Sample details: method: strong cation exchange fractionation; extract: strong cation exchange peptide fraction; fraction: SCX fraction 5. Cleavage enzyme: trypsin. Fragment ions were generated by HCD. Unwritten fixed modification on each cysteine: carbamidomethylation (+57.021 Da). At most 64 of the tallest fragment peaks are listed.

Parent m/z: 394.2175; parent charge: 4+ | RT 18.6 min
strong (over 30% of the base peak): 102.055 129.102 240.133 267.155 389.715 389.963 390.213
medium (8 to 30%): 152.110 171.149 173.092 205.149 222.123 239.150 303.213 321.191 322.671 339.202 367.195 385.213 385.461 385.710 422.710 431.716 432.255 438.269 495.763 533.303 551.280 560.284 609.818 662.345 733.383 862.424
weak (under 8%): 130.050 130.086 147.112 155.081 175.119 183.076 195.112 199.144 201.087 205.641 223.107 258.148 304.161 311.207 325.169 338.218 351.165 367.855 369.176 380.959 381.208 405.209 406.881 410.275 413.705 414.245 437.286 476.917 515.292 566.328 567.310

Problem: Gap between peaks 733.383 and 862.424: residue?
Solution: A gap of 129.041 fits glutamate (E), residue mass 129.043.

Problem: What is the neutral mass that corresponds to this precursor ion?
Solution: The m/z less the proton mass (1.00728), all multiplied by 4, is 1572.841 Da.

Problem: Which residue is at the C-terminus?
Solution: Lysine [K].

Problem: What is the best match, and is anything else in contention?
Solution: QKVVEKEAETERK [very strong, 99%]

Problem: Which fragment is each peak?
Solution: y1 147.112 | y2 303.213 | y2²⁺ 152.110 | y3 432.255 | y4 533.303 | y4²⁺ 267.155 | y5 662.345 | y6 733.383 | y6²⁺ 367.195 | y7 862.424 | y7²⁺ 431.716 | y8²⁺ 495.763 | y9²⁺ 560.284 | y10²⁺ 609.818 | y10³⁺ 406.881 | y1-H2O 129.102 | y1-NH3 130.086 | y3-H2O 414.245 | y4-H2O 515.292 | y4-H2O²⁺ 258.148 | y5-H2O²⁺ 322.671 | y7-H2O²⁺ 422.710 | y9-H2O²⁺ 551.280 | b2-H2O 239.150 | b2-NH3 240.133 | b3-H2O 338.218 | b3-NH3 339.202 | b4-H2O 437.286 | b4-NH3 438.269 | b5-H2O 566.328 | b5-NH3 567.310 | p-H2O⁴⁺ 389.715 | p-NH3⁴⁺ 389.963 | int(VV-CO) 171.149 | int(EA-CO) 173.092 | int(EA-H2O) 183.076 | int(VV) 199.144 | int(EA) 201.087 | immonium E 102.055 | p-NH3⁴⁺ iso1 390.213

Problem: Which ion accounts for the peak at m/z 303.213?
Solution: The annotation at m/z 303.213 is y2, which stands for the last 2 residues (RK), charge 1+.

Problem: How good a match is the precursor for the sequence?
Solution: The mass error is -4.0 ppm, as the calculated m/z is 394.2191.